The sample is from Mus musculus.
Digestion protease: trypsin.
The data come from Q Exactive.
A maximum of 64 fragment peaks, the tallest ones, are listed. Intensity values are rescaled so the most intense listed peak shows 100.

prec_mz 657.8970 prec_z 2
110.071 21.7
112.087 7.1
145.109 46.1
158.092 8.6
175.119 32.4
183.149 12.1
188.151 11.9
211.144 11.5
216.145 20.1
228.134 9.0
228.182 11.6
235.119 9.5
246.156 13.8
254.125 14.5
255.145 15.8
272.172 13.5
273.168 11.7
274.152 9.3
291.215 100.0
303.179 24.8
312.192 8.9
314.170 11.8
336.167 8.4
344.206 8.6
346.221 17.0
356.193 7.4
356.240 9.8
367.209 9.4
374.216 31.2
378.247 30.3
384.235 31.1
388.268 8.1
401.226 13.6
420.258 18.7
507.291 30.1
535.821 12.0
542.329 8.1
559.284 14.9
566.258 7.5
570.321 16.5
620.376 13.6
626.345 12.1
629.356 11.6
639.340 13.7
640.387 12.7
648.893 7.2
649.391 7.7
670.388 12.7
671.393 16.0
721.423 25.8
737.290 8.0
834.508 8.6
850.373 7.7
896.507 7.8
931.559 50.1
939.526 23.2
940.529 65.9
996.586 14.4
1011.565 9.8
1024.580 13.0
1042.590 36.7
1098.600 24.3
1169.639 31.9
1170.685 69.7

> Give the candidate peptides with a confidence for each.
LNRPLTLSEK[iTRAQ4plex] (0.99)

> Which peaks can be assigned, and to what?
112.09 immonium R-NH3, 145.11 tag ion, 228.13 b2, 291.22 y1, 312.19 internal PLT, 356.24 a3, 367.21 b3-NH3, 384.24 b3, 420.26 y2, 507.29 y3, 535.82 y8-NH3++, 620.38 y4, 648.89 prec-H2O++, 649.39 prec-NH3++, 721.42 y5, 834.51 y6, 931.56 y7, 996.59 a9, 1024.58 b9